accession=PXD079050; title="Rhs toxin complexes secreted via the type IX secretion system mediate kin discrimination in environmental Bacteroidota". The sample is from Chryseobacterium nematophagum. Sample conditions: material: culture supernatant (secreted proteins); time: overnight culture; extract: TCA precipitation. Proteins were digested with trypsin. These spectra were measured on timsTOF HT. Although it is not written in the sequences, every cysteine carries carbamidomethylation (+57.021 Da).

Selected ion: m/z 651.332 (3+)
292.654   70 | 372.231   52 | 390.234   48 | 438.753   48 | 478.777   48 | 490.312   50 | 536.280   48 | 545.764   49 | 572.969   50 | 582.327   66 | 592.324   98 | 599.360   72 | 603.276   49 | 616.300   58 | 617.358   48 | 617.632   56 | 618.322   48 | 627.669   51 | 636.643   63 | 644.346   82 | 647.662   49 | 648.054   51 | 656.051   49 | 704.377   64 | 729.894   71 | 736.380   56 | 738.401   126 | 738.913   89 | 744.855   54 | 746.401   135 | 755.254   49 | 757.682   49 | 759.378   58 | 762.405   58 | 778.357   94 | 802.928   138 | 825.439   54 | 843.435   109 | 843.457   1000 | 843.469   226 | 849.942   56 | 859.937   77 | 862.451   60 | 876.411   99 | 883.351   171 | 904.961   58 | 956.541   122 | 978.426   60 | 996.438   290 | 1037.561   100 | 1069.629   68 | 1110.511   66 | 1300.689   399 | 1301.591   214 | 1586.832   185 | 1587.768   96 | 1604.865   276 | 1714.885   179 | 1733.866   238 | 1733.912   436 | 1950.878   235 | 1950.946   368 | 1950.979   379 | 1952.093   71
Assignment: SMEEYDKLLPEQVKDK - 99%
Mods: none | Formula: C85H138N20O30S | Theoretical neutral mass: 1950.9608 Da | Explained intensity: 44% | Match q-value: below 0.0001 | Observed mass: 1950.974 Da | Residues whose order the peaks leave open: S1-M2, Y5-D6, Q12-V13, K14-K16
Annotation:
372.231: y3-H2O
390.234: y3
478.777: y8^2
582.327: PEQVK internal
599.360: y10^2
617.358: y5
729.894: y12-NH3^2
738.401: y12^2
746.401: y6
755.254: b6
802.928: y13^2
825.439: y7-H2O
843.457: y7
883.351: b7
956.541: y8
978.426: b8-H2O
996.438: b8
1069.629: y9
1586.832: y13-H2O
1604.865: y13
1733.912: y14